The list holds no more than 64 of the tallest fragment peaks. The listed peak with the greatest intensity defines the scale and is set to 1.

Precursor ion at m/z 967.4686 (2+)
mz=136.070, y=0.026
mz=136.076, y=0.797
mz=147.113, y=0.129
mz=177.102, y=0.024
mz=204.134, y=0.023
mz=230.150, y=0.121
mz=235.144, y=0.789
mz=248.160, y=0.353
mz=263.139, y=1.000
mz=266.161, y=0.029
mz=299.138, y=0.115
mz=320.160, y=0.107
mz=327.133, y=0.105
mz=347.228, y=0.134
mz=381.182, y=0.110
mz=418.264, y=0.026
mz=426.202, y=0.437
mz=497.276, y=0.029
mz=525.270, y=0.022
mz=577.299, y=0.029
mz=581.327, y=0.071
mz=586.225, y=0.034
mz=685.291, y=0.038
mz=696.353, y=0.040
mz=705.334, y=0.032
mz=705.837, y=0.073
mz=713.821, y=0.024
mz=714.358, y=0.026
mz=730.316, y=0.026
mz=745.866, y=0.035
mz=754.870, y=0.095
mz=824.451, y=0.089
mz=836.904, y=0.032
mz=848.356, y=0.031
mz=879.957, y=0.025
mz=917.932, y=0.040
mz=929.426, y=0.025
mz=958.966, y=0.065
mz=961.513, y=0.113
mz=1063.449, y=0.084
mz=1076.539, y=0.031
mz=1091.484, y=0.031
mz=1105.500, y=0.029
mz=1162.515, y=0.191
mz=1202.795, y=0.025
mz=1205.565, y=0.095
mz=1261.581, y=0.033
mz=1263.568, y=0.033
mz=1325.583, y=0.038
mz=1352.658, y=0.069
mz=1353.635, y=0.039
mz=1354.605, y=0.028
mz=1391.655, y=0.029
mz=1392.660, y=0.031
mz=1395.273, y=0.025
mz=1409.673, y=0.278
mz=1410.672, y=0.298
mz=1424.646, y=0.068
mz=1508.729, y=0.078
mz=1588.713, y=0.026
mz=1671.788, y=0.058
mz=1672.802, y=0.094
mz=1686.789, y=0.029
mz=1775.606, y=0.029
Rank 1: VYYVGFEDHKDYAVTK [almost certain, 99%]
Elemental formula: C91H128N20O27 | Error: -1.6 ppm | Intensity explained: 83% | Bond coverage: 15 of 15 | From protein: Cys/Met metabolism PLP-dependent enzyme (mccB, C7GD73) | Location: 288-303 | Organism: Roseburia intestinalis | Observed mass: 1932.923 Da
Interpreted peaks: imm(Y) = 136.076 | y1 = 147.113 | y2-H2O = 230.150 | a2 = 235.144 | y2 = 248.160 | b2 = 263.139 | internal HK = 266.161 | internal YY-CO = 299.138 | internal YVG = 320.160 | internal YY = 327.133 | y3 = 347.228 | y4 = 418.264 | b3 = 426.202 | a4 = 497.276 | b4 = 525.270 | y5 = 581.327 | y6 = 696.353 | y12(2+) = 705.334 | y13-H2O(2+) = 745.866 | y13(2+) = 754.870 | y7 = 824.451 | y15(2+) = 917.932 | precursor-NH3(2+) = 958.966 | y8 = 961.513 | y9 = 1076.539 | y10 = 1205.565 | y11 = 1352.658 | b11 = 1353.635 | y12-H2O = 1391.655 | y12-NH3 = 1392.660 | y12 = 1409.673 | y12 13C = 1410.672 | y13 = 1508.729 | y14 = 1671.788 | y14 13C = 1672.802 | b14 = 1686.789

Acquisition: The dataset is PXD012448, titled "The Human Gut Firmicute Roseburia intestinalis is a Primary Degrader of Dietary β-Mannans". Organism of origin: Roseburia intestinalis L1-82. Recorded for this sample: strain: L1-82; genome: PRJNA30005; medium: YCFA with 0.5% glucose; time: mid-exponential phase. The digestion used trypsin. Instrument: Q Exactive (fragmentation by HCD).